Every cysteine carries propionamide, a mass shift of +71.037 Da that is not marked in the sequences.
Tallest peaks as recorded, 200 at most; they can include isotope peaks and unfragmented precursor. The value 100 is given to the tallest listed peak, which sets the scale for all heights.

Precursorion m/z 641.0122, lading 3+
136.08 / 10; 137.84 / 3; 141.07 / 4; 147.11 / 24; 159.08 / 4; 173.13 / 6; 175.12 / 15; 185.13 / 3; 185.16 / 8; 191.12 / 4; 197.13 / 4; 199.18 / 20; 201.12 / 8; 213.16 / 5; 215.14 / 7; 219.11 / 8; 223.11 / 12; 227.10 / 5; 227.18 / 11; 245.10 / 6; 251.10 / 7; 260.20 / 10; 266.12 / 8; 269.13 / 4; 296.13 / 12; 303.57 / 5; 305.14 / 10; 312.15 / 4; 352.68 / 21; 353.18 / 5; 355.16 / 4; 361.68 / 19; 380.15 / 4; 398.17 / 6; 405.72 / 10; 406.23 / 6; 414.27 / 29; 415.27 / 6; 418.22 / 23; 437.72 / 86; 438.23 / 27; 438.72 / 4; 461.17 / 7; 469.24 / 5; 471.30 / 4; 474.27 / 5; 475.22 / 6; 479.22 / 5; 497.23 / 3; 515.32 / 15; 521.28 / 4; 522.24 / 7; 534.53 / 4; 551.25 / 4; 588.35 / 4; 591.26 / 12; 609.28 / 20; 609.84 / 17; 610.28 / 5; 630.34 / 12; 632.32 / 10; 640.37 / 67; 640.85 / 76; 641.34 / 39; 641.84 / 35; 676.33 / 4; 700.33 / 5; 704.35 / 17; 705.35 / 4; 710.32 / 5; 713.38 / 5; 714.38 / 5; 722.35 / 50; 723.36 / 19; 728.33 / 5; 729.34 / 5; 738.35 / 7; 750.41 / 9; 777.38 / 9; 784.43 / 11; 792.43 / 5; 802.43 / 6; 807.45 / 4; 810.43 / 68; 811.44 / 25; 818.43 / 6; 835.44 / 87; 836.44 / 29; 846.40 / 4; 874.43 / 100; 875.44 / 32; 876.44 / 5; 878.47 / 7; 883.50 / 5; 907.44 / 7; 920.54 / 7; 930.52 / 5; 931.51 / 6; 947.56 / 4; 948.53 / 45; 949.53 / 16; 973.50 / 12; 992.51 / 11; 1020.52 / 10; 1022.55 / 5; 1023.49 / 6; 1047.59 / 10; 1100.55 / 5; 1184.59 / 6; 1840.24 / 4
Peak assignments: 147.11 -> y1, 173.13 -> internal-SI-28, 185.16 -> internal-LV-28, 197.13 -> internal-VP, 199.18 -> internal-IL-28, 201.12 -> internal-SI, 213.16 -> internal-LV, 227.18 -> internal-IL, 245.10 -> internal-PM(+15.99), 260.20 -> y2, 266.12 -> b2, 296.13 -> b5-18^2+, 305.14 -> b5^2+, 352.68 -> b6-18^2+, 353.18 -> b6-18^2+ iso1, 361.68 -> b6^2+, 405.72 -> y8-64^2+, 414.27 -> y4, 415.27 -> y4 iso1, 418.22 -> b7^2+, 437.72 -> y8^2+, 438.23 -> y8^2+ iso1, 461.17 -> internal-PM(+15.99)DT, 515.32 -> y5, 522.24 -> b4, 591.26 -> b5-18, 609.28 -> b5, 610.28 -> b5 iso1, 630.34 -> y6, 704.35 -> b6-18, 705.35 -> b6-18 iso1, 713.38 -> y7-64, 714.38 -> y7-64 iso1, 722.35 -> b6, 723.36 -> b6 iso1, 777.38 -> y7, 807.45 -> a7, 810.43 -> y8-64, 811.44 -> y8-64 iso1, 835.44 -> b7, 836.44 -> b7 iso1, 874.43 -> y8, 875.44 -> y8 iso1, 876.44 -> y8 iso2, 930.52 -> b8-18, 931.51 -> b8-17, 948.53 -> b8, 949.53 -> b8 iso1, 973.50 -> y9, 1047.59 -> b9
ID: HQQQSILLVPM(+15.99)DTPGIK (high)
Chemical formula: C84H141N23O26S
Theoretical neutral mass: 1920.0139 Da
Error: +0.5 ppm
Share of listed intensity explained: 64%
Bonds covered: 13 of 16
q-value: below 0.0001
Protein match: Acyl-CoA dehydrogenase family member 10 (LOC511425, A0AAA9TJ26)
Location: 913-929
Order taken from the database: H1-Q2, P14-G15

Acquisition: Species of origin: Bos taurus. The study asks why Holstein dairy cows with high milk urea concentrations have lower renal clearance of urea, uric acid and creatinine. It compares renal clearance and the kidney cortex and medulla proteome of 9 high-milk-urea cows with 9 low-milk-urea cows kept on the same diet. Sample conditions: strain: German Holstein; material: kidney cortex and medulla; medium: total mixed ration, 15% crude protein. The proteins had been digested by trypsin. The peptides were measured on Q Exactive HF.